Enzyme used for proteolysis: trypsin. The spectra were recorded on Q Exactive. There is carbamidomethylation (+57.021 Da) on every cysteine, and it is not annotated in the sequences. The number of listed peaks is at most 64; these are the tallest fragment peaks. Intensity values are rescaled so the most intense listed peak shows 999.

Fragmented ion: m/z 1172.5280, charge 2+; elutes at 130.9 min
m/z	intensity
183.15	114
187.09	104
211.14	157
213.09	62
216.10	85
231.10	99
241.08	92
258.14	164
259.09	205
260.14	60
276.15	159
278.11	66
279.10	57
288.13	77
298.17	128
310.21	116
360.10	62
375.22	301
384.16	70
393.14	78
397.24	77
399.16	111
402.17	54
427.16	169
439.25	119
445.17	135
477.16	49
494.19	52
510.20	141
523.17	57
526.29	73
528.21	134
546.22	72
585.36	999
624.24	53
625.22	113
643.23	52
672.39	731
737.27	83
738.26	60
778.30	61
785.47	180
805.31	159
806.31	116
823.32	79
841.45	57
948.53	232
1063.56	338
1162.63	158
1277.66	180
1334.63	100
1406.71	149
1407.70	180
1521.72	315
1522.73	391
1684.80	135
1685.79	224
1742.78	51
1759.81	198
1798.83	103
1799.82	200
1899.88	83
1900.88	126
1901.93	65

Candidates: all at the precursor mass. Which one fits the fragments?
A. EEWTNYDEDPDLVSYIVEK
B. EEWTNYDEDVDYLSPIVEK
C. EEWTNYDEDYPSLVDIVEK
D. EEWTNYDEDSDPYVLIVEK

B.

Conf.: 99%
Assignments: 276.15: y2 | 375.22: y3 | 585.36: y5 | 672.39: y6 | 785.47: y7 | 948.53: y8 | 1063.56: y9 | 1162.63: y10 | 1277.66: y11 | 1406.71: y12 | 1521.72: y13 | 1684.80: y14 | 1798.83: y15 | 1899.88: y16 | 259.09: b2 | 445.17: b3 | 546.22: b4 | 823.32: b6 | 258.14: y2-H2O | 241.08: b2-H2O | 427.16: b3-H2O | 528.21: b4-H2O | 643.23: b5-NH3 | 805.31: b6-H2O | 231.10: a2 | 183.15: PI-CO internal | 211.14: PI internal | 216.10: TN internal | 260.14: WT-CO internal | 278.11: NY internal | 279.10: YD internal | 288.13: WT internal | 298.17: LSP internal | 310.21: PIV internal | 360.10: DED internal | 384.16: WTN-H2O internal | 393.14: NYD internal | 397.24: SPIV internal | 402.17: WTN internal | 439.25: PIVE internal | 494.19: TNYD internal | 523.17: YDED internal | 1407.70: y12 isotope | 1522.73: y13 isotope | 1685.79: y14 isotope | 1799.82: y15 isotope | 1900.88: y16 isotope